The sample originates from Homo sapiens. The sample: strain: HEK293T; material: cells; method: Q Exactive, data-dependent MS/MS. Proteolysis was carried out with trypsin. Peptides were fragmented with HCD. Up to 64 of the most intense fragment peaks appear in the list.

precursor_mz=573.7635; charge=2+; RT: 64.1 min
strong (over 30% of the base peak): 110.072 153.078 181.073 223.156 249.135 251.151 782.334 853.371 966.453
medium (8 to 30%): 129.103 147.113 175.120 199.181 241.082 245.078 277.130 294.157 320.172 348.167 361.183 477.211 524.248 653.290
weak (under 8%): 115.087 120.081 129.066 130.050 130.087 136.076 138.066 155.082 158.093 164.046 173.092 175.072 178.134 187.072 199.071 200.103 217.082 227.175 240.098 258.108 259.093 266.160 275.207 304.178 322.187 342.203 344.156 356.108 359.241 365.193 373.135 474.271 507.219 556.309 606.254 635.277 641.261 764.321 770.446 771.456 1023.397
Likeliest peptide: [+43.0058]-HLAEEYGER - 0.99
Modifications: carbamylation on the N-terminus; Molecular formula: C48H71N15O18; Precursor error: +2.0 ppm; Explained intensity: 62%; Bond coverage: 7 of 8; Source protein: WD repeat-containing protein 44 (WDR44, Q5JSH3); Protein's organism: Homo sapiens; Neutral mass: 1145.512 Da; Residues the ladder does not order: G7-E8
Annotation: 110.07 immonium H | 136.08 immonium Y | 153.08 a(1) | 158.09 y(1)-NH3 | 175.12 y(1) | 181.07 b(1) | 187.07 int. GE | 241.08 int. EE-H2O | 259.09 int. EE | 266.16 a(2) | 294.16 b(2) | 344.16 y(3)-NH3 | 361.18 y(3) | 365.19 b(3) | 507.22 y(4)-NH3 | 524.25 y(4) | 635.28 y(5)-H2O | 653.29 y(5) | 764.32 y(6)-H2O | 782.33 y(6) | 853.37 y(7) | 966.45 y(8)